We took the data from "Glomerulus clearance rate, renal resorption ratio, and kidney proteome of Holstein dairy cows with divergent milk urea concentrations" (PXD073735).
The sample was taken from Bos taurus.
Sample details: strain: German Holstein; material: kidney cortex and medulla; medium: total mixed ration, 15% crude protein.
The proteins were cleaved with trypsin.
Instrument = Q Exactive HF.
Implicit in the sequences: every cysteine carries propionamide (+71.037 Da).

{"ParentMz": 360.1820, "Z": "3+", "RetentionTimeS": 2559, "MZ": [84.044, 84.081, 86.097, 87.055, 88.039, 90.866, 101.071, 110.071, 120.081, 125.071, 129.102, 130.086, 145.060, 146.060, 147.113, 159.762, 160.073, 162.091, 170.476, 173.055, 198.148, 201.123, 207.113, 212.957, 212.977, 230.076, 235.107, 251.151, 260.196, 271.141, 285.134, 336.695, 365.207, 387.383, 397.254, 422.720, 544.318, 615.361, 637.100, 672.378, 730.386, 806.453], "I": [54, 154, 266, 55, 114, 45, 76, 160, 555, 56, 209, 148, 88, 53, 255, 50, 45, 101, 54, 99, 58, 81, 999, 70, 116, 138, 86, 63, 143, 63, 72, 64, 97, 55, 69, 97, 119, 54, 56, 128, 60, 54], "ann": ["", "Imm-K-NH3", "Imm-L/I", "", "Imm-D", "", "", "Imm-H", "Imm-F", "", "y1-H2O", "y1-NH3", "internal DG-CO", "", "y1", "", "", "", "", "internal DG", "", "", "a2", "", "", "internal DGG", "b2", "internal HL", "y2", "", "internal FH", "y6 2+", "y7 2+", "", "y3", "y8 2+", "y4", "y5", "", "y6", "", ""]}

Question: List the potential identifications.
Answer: SFDGGAFHLK
Estimated confidence: 0.99

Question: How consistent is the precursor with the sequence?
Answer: -0.2 ppm, based on a calculated m/z of 360.1821.

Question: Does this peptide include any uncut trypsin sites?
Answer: The peptide contains none.

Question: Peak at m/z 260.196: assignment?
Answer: m/z 260.196 represents y2, namely the last 2 residues (LK), charge 1+.

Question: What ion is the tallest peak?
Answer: Identity of m/z 207.113: a2 - the first 2 residues (SF), charge 1+, minus CO.